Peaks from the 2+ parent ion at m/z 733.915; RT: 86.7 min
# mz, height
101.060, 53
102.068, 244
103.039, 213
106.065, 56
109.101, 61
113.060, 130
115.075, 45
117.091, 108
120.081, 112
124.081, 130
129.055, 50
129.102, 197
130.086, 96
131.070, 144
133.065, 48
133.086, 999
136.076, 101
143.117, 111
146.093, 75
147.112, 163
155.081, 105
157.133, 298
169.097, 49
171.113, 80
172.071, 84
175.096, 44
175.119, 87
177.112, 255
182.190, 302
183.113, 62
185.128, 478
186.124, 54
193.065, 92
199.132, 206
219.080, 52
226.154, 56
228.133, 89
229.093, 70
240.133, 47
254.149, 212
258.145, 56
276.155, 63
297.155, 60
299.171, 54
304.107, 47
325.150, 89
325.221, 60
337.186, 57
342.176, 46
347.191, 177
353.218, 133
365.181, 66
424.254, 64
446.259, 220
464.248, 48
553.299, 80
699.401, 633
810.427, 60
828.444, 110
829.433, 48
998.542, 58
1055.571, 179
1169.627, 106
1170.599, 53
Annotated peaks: y1 +K = 147.11, y2 +E = 276.16, y3 +A = 347.19, y4 +V = 446.26, y7 +PGV = 699.40, y8 +E = 828.44, y10 +GL = 998.54, y11 +G = 1055.57, b2 +IA = 185.13, y1-H2O = 129.10, y1-NH3 = 130.09, y2-H2O = 258.15, y8-H2O = 810.43, a2 = 157.13, GGL internal = 228.13, NGG internal = 229.09, PGV internal = 254.15, ALN internal = 299.17, LNGG internal = 342.18, PGVV internal = 353.22, PGVVA internal = 424.25, PGVVAE internal = 553.30
Interpretation: IALNGGLEPGVVAEK (prob. 0.99)
Modifications: none; Molecular formula: C65H111N17O21; Intensity explained: 42%; Bond coverage: 9 of 14; Protein: Chaperonin GroEL 2 (groEL2, A0QQU5); Taxon: Mycolicibacterium smegmatis; Neutral mass: 1465.815 Da

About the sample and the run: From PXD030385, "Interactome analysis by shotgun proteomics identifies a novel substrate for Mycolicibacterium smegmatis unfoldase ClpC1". organism=Mycolicibacterium smegmatis MC2 155. The sample: strain: MC2155; treatment: anti-FLAG co-immunoprecipitation. Enzyme: trypsin. Instrument = Q Exactive.